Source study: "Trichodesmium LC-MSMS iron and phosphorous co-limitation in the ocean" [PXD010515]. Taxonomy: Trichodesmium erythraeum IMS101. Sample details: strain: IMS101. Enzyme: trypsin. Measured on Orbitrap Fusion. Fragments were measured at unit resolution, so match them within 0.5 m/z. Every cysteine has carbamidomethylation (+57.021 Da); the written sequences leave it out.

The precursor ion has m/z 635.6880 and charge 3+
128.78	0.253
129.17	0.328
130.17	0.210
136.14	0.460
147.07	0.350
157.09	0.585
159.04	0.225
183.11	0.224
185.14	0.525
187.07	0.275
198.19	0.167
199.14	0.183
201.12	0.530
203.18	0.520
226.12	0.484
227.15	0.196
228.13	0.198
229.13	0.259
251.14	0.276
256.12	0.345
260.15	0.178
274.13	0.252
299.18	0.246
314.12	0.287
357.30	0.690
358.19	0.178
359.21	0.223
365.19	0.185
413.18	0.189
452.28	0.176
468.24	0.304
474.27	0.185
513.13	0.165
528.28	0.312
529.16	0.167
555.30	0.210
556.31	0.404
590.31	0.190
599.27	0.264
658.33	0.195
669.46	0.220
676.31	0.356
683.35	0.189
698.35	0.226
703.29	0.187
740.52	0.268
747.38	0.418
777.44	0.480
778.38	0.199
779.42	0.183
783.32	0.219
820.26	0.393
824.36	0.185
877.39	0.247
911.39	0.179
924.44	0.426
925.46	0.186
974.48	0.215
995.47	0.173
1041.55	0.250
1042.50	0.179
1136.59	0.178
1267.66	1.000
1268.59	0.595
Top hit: IAEVPKPEWDALAQPLK
Est. probability: 99%
Modified residues: none
Elemental formula: C89H141N21O25
Calculated mass: 1904.0407 Da
Precursor mass error: +0.7 ppm
Explained intensity: 39%
Bond coverage: 12 of 16
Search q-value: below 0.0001
Source protein: N-acetyltransferase (Tery_4569, Q10W29)
Observed mass: 1904.042 Da
Matched peaks: 129.17 -> y1-H2O, 147.07 -> y1, 157.09 -> a2, 159.04 -> W immonium, 185.14 -> b2, 260.15 -> y2, 314.12 -> b3, 357.30 -> y3, 358.19 -> y3 isotope, 413.18 -> b4, 468.24 -> y4-NH3, 556.31 -> y5, 669.46 -> y6, 698.35 -> y12^2+, 740.52 -> y7, 747.38 -> y13^2+, 1041.55 -> y9, 1042.50 -> y9 isotope, 1267.66 -> y11, 1268.59 -> y11 isotope